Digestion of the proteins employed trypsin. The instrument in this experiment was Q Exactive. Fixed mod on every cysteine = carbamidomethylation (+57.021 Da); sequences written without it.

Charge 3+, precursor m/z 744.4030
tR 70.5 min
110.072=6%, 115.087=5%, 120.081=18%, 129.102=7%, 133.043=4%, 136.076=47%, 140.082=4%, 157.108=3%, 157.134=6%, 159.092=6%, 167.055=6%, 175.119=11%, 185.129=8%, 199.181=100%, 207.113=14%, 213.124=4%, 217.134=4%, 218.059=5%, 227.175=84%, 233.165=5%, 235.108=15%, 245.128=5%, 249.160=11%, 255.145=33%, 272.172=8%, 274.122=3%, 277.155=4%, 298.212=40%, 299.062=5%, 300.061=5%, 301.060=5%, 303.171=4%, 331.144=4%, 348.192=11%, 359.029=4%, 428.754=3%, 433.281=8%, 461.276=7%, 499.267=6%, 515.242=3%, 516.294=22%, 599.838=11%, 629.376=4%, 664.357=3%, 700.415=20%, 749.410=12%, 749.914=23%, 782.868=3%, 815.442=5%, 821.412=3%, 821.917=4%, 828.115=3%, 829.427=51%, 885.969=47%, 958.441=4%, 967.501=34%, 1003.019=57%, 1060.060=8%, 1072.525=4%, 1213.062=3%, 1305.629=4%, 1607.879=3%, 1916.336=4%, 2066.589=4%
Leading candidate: LLAYICGLENIRDAIPFPR
ID confidence: confident
Monoisotopic mass: 2230.1932 Da
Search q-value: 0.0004
Neutral mass: 2230.187 Da
Residues whose order the peaks leave open: G7-L8, N10-R12, P16-F17
Annotation: 120.081 imm(F), 133.043 imm(C(cam)), 136.076 imm(Y), 157.108 y1-H2O, 157.134 internal-LA-CO, 175.119 y1, 185.129 internal-LA, 199.181 a2, 207.113 internal-AY-CO, 217.134 internal-PF-CO, 218.059 internal-CG, 227.175 b2, 235.108 internal-AY, 245.128 internal-PF, 249.160 internal-YI-CO, 255.145 y2-NH3, 272.172 y2, 274.122 internal-IC, 277.155 internal-YI, 298.212 b3, 331.144 internal-ICG, 348.192 internal-LAY, 433.281 a4, 461.276 b4, 499.267 y4-NH3, 516.294 y4, 599.838 y10²⁺, 629.376 y5, 664.357 y11²⁺, 700.415 y6, 749.410 y13²⁺, 815.442 y7, 829.427 y14²⁺, 885.969 y15²⁺, 967.501 y16²⁺, 1003.019 y17²⁺